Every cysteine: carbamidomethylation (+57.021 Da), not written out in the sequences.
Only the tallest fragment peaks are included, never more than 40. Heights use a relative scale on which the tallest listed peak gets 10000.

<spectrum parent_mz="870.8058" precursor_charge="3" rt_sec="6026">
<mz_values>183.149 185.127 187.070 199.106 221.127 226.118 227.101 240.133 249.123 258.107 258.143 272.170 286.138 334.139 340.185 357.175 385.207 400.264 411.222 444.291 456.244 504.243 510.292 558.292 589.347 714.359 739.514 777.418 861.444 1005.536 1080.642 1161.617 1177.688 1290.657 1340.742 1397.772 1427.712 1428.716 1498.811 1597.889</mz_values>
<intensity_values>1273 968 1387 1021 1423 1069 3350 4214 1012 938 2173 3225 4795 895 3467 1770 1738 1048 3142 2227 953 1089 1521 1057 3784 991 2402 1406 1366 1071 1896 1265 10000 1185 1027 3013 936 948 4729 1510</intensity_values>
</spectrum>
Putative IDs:
- ADVVAFPELAVTGYPPEDLLLKPR (prob. 99%)
Modified residues: none; Theoretical neutral mass: 2609.4105 Da; Precursor mass error: -5.7 ppm; From protein: Glutamine-dependent NAD(+) synthetase (nadE, A0A0K2G9R3); Species: Nitrospira moscoviensis; Neutral mass: 2609.396 Da
Identified fragments: 185.13 (int. LA), 187.07 (b2), 199.11 (int. PE-CO), 227.10 (int. PE), 258.14 (a3), 272.17 (y2), 286.14 (b3), 340.19 (int. PEL), 385.21 (b4), 400.26 (y3), 411.22 (int. PELA), 456.24 (b5), 510.29 (int. PELAV), 589.35 (y10++), 739.51 (y6), 1080.64 (y9), 1161.62 (b22-NH3++), 1177.69 (y10), 1340.74 (y11), 1397.77 (y12), 1498.81 (y13), 1597.89 (y14)

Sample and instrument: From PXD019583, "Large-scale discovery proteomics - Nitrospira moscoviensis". Species sampled: Nitrospira moscoviensis. Sample conditions: run type: fraction series; strain: M-1; genome: NZ_CP011801.1; material: cells; medium: NOB mineral salts medium with nitrite; setting: membrane bioreactor, steady state; extract: soluble protein fraction, high pH reversed-phase fractionated; fraction: high pH fraction 6. The proteins had been digested by trypsin. Which instrument? Q Exactive.